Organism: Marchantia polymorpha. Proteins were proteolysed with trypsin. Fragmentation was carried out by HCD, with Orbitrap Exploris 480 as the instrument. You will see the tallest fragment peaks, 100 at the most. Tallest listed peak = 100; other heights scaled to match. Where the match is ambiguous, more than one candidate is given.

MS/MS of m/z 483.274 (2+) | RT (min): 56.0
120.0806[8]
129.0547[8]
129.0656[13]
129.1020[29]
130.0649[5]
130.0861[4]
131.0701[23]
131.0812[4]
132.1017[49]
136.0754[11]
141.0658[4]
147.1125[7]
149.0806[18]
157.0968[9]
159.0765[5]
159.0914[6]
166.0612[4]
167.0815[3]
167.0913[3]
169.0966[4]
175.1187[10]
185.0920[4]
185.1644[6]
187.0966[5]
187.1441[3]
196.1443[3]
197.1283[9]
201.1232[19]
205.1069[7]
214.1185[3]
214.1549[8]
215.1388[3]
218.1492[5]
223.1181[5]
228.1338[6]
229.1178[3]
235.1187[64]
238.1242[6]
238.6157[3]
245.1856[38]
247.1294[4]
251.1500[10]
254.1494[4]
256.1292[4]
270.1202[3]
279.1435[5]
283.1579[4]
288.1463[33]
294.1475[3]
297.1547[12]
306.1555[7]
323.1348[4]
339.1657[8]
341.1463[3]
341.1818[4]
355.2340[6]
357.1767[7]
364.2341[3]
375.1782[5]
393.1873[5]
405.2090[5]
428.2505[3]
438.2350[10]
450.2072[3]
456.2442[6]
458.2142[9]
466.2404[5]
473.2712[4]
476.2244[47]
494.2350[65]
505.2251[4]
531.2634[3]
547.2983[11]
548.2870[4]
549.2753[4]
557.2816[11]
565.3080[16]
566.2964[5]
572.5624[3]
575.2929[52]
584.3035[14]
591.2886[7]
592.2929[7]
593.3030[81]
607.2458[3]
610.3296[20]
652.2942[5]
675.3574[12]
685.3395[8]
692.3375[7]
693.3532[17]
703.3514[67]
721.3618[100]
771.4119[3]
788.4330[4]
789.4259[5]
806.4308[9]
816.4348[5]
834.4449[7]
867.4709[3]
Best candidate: HPASTVQIL, 99%
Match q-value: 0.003; Protein: Nop domain-containing protein (AXG93_3105s1200, A0A176WKQ4); Position in protein: 407-415; Specificity: one end was not made by the enzyme
Marked peaks:
* 132.1017 = y1+
* 245.1856 = y2+
* 235.1187 = b2+
* 306.1555 = b3+
* 393.1873 = b4+
* 494.2350 = b5+
* 593.3030 = b6+
* 297.1547 = b6++
* 721.3618 = b7+
* 834.4449 = b8+
* 355.2340 = y3-H2O+
* 288.1463 = b3-H2O+
* 375.1782 = b4-H2O+
* 476.2244 = b5-H2O+
* 238.6157 = b5-H2O++
* 575.2929 = b6-H2O+
* 703.3514 = b7-H2O+
* 816.4348 = b8-H2O+
* 466.2404 = a5+
* 565.3080 = a6+
* 131.0812 = AS-CO internal
* 141.0658 = AS-H2O internal
* 159.0765 = AS internal
* 169.0966 = PA internal
* 201.1232 = TV internal
* 228.1338 = VQ internal
* 256.1292 = PAS internal
* 357.1767 = PAST internal
* 456.2442 = PASTV internal
* 584.3035 = PASTVQ internal